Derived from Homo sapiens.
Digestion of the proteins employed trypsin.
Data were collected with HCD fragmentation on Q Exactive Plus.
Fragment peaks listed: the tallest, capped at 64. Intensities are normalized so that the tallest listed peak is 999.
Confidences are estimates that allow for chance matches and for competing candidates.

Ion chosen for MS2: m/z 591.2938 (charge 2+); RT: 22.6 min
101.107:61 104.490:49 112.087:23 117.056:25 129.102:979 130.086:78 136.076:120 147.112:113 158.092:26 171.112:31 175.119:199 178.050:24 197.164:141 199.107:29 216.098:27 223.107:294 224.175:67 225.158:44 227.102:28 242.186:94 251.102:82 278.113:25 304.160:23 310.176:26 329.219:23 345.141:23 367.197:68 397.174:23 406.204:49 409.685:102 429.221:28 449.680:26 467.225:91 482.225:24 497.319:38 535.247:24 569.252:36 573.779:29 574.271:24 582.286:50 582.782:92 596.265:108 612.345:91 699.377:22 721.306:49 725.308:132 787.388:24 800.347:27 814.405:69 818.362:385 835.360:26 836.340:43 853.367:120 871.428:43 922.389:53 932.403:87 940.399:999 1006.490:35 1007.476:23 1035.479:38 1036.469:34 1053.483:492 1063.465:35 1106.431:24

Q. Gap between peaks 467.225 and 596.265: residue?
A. That is a gap of 129.040, so it matches glutamate (E) (residue mass 129.043).

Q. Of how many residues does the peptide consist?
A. 9 residues in total.

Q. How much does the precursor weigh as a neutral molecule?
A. Mass (neutral) 1180.573 Da, computed as (m/z − 1.00728) × 2.

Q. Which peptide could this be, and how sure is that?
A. KLSQEEYER (confidence 0.99)

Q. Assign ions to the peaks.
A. 101.107 (a1), 112.087 (R-NH3 immonium), 136.076 (Y immonium), 158.092 (y1-NH3), 175.119 (y1), 216.098 (internal SQ), 224.175 (b2-H2O), 225.158 (b2-NH3), 242.186 (b2), 304.160 (y2), 329.219 (b3), 345.141 (internal SQE), 467.225 (y3), 582.286 (prec-H2O++), 582.782 (prec-NH3++), 596.265 (y4), 725.308 (y5), 835.360 (y6-H2O), 836.340 (y6-NH3), 853.367 (y6), 922.389 (y7-H2O), 940.399 (y7), 1035.479 (y8-H2O), 1053.483 (y8)
Likely interfering peptide: SYNPEGESSGR (2+, m/z 591.76): 251.102 (b2), 406.204 (y4), 535.247 (y5), 721.306 (y7), 818.362 (y8), 932.403 (y9)